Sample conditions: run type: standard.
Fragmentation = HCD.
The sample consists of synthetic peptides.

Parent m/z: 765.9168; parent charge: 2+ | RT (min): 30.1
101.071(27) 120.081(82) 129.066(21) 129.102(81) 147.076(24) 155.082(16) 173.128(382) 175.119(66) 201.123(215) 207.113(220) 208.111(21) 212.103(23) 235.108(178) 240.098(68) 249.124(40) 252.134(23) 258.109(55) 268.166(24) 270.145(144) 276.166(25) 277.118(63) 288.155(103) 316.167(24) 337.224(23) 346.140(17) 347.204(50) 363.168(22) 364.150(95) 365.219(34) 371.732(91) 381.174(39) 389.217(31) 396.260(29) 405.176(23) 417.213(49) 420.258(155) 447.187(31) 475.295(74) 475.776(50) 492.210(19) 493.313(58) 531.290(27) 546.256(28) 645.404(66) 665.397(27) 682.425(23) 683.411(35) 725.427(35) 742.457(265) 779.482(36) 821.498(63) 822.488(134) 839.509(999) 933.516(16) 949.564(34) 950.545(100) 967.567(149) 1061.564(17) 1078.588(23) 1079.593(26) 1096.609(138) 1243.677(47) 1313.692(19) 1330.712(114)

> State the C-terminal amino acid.
Arginine [R].

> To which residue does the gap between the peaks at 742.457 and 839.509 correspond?
The spacing of 97.052 matches proline (P), whose residue mass is 97.053.

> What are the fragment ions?
- 101.071: immonium Q
- 120.081: immonium F
- 155.082: int. PG
- 173.128: a2+
- 175.119: y1+
- 201.123: b2+
- 207.113: int. SF-CO
- 235.108: int. SF
- 240.098: int. EQ-H2O
- 249.124: int. FE-CO
- 252.134: int. PPG
- 258.109: int. EQ
- 268.166: int. PGL
- 270.145: b3-H2O+
- 276.166: y2+
- 277.118: int. FE
- 288.155: b3+
- 346.140: int. SFE-H2O
- 347.204: y3+
- 364.150: int. SFE
- 365.219: int. PPGL
- 371.732: y7++
- 396.260: int. PGLK
- 405.176: int. FEQ
- 417.213: b4-H2O+
- 420.258: y8++
- 475.295: y4+
- 475.776: y9-NH3++
- 492.210: int. SFEQ
- 493.313: int. PPGLK
- 546.256: b5-H2O+
- 645.404: y6+
- 725.427: y7-NH3+
- 742.457: y7+
- 821.498: y8-H2O+
- 822.488: y8-NH3+
- 839.509: y8+
- 949.564: y9-H2O+
- 950.545: y9-NH3+
- 967.567: y9+
- 1079.593: y10-NH3+
- 1096.609: y10+
- 1243.677: y11+
- 1313.692: y12-NH3+
- 1330.712: y12+

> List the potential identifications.
* TVSFEQPPGLKATR, 99%